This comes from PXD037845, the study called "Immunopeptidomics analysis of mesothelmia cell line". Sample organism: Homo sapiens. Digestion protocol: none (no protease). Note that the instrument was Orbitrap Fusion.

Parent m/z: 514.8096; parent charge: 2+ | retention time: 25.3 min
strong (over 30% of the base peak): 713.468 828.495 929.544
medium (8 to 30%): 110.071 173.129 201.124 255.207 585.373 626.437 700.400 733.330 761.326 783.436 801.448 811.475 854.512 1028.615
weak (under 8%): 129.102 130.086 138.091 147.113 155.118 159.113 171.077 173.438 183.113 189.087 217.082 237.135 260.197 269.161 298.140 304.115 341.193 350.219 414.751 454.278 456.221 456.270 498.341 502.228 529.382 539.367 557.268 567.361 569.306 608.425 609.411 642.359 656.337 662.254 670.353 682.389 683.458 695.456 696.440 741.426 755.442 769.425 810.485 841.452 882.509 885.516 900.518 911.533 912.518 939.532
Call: VTDSPRILK
How sure: confident, 99%
Modifications: none
Monoisotopic mass: 1027.6026 Da
Precursor error: +2.0 ppm
Backbone bonds with an ion: 8 of 8
Source protein: Protein DOP1B (DOP1B, Q9Y3R5)
Residues: 2274-2282
Species: Homo sapiens
Observed mass: 1027.605 Da
Fragment matches: y8 at 929.544, y7 at 828.495, y6 at 713.468, y5 at 626.437, a2 at 173.129, b2 at 201.124, parent at 1028.615, a8 at 854.512, y7-17 at 811.475, y1-18 at 129.102, y1 at 147.113, b8 at 882.509, y8-18 at 911.533, y1-17 at 130.086, y7-18 at 810.485, a7 at 741.426, y6-18 at 695.456, y6-17 at 696.440, y8-17 at 912.518, int. TD at 217.082, b6 at 656.337, b7 at 769.425, b3-18 at 298.140, b2-18 at 183.113, y7^2 at 414.751, y8-18^2 at 456.270, y5-17 at 609.411, int. DSPR at 456.221, y2 at 260.197, y4 at 529.382, int. TD-28 at 189.087, int. TDS at 304.115, int. SPR at 341.193, int. SPRI at 454.278